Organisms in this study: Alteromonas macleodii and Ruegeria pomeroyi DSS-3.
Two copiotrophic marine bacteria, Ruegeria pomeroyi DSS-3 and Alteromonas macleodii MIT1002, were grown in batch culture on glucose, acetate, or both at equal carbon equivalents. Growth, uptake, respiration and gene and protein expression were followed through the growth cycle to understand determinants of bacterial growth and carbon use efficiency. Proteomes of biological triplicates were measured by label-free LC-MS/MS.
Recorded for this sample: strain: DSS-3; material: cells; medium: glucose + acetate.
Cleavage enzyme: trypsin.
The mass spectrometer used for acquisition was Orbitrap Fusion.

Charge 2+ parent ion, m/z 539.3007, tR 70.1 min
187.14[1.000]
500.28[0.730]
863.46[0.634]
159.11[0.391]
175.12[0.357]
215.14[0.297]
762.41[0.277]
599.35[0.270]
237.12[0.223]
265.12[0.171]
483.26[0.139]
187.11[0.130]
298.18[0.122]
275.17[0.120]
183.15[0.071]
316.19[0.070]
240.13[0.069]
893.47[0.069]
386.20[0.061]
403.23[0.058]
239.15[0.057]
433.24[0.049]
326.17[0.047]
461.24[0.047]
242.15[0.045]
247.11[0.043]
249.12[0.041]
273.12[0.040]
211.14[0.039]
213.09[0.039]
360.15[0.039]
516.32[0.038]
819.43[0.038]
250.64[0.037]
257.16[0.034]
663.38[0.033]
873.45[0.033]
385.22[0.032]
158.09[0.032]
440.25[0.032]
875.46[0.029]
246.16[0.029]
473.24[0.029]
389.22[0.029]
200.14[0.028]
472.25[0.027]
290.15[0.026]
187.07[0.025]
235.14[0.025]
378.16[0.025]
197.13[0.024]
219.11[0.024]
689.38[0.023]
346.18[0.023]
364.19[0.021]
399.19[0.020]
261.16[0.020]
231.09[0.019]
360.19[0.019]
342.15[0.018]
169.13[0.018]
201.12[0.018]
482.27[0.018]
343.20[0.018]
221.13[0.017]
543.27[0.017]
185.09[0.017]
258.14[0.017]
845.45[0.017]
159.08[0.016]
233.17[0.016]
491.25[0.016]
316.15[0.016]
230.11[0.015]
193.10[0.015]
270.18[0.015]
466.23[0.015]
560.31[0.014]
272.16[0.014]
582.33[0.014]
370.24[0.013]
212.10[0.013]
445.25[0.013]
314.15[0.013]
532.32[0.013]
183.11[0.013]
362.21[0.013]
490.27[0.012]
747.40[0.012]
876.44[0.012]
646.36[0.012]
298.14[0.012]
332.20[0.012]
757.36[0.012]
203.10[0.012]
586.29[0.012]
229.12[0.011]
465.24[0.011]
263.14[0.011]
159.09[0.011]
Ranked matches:
#1 TLTYVPIDR (prob. 0.99)
Modified residues: none | Molecular formula: C49H80N12O15 | Share of listed intensity explained: 70% | Backbone bonds with an ion: 7 of 8 | Taxon: Ruegeria pomeroyi | Precursor neutral mass: 1076.587 Da
Annotated peaks: 187.14 (a2) | 500.28 (y4) | 863.46 (y7) | 175.12 (y1) | 215.14 (b2) | 762.41 (y6) | 599.35 (y5) | 237.12 (internal-TY-CO) | 265.12 (internal-TY) | 483.26 (y4-NH3) | 298.18 (b3-H2O) | 183.15 (internal-PI-CO) | 316.19 (b3) | 386.20 (y3-NH3) | 403.23 (y3) | 326.17 (internal-PID) | 461.24 (b4-H2O) | 247.11 (internal-TY-H2O) | 273.12 (y2-NH3) | 211.14 (internal-PI) | 250.64 (y4^2+) | 385.22 (y3-H2O) | 158.09 (y1-NH3) | 290.15 (y2) | 235.14 (internal-YV-CO) | 197.13 (b2-H2O) | 346.18 (internal-TYV-H2O) | 364.19 (internal-TYV) | 360.19 (internal-YVP) | 482.27 (y4-H2O) | 845.45 (y7-H2O) | 560.31 (b5-H2O) | 263.14 (internal-YV)
Likely co-fragmented peptide: SVETFLQKQ (2+), giving 187.11 (b2) | 275.17 (y2) | 316.15 (b3) | 516.32 (y4) | 663.38 (y5) | 893.47 (y7)